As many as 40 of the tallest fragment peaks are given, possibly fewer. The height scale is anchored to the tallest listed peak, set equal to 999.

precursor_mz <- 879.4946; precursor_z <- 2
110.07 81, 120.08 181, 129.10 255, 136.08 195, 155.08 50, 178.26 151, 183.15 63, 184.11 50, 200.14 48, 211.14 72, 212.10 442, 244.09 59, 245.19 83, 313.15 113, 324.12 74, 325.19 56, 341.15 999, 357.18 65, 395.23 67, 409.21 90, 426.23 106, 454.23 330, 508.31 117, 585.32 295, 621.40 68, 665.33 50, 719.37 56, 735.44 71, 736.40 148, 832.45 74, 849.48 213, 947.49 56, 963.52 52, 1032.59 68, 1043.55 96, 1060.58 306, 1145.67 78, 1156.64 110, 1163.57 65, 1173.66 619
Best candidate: IPPSILNNPNIPNEII
Confidence: 99%
Modifications: none; Matched intensity: 63%; Bonds covered: 9 of 15; Residues the ladder does not order: I1-P2, P3-S4, P9-N10, P12-E14
Interpreted peaks:
245.19 → y(2)+
585.32 → y(5)+
211.14 → b(2)+
395.23 → b(4)+
508.31 → b(5)+
621.40 → b(6)+
735.44 → b(7)+
849.48 → b(8)+
1060.58 → b(10)+
1173.66 → b(11)+
832.45 → b(8)-NH3+
1043.55 → b(10)-NH3+
1156.64 → b(11)-NH3+
183.15 → a(2)+
1032.59 → a(10)+
1145.67 → a(11)+
325.19 → internal PNI
341.15 → internal PNE
357.18 → internal NEI
454.23 → internal IPNE
665.33 → internal PNIPNE

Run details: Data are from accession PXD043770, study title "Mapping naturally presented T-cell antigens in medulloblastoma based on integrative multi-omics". Organism of origin: Homo sapiens. Tissue lysed in CHAPS buffer; HLA-I (W6/32) and HLA-II (Tü39/L243) immunoaffinity purification, TFA elution, ultrafiltration; some ZipTip C18 desalted, others direct injection; label-free DDA on Orbitrap Fusion Lumos. Which protease was used? None; the peptides were measured undigested. Mass spectrometer Orbitrap Fusion Lumos, fragmentation HCD.